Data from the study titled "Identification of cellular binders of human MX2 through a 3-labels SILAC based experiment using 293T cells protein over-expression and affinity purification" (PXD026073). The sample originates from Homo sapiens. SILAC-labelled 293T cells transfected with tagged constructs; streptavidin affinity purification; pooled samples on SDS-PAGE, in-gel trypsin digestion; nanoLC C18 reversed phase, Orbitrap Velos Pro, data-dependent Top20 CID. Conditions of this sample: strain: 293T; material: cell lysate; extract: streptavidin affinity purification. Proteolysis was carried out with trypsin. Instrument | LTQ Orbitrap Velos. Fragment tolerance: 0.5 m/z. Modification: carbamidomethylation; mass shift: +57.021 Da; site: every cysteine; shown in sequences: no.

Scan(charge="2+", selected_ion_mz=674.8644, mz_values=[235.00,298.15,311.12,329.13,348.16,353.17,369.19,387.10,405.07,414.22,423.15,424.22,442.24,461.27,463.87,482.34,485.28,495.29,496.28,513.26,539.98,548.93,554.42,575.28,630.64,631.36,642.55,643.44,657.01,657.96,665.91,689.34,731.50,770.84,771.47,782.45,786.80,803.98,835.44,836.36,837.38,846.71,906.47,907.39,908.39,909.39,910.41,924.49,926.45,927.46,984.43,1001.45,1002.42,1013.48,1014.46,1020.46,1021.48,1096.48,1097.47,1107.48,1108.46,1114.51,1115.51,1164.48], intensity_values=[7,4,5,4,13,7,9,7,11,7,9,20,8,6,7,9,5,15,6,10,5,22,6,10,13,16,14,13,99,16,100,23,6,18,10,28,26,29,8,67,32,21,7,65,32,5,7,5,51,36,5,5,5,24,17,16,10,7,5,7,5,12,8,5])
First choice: LGASLAFNNIYR(+10), probability 99%
Modified residues: a heavy SILAC label on R12
Formula: C55[13C]6H95N13[15N]4O17
Precursor error: -2.4 ppm
Intensity explained: 45%
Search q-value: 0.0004
Observed mass: 1347.714 Da
Peak labels: 348.16 y2, 461.27 y3, 575.28 y4, 689.34 y5, 836.36 y6, 907.39 y7, 1020.46 y8, 1107.48 y9, 554.42 y9^2, 329.13 b4, 442.24 b5, 513.26 b6, 1001.45 b10, 1164.48 b11, 311.12 b4-H2O, 424.22 b5-H2O, 495.29 b6-H2O, 984.43 b10-NH3, 414.22 a5, 485.28 a6, 665.91 precursor-H2O^2, 496.28 b6-H2O+i, 837.38 y6+i, 908.39 y7+i, 1021.48 y8+i, 1108.46 y9+i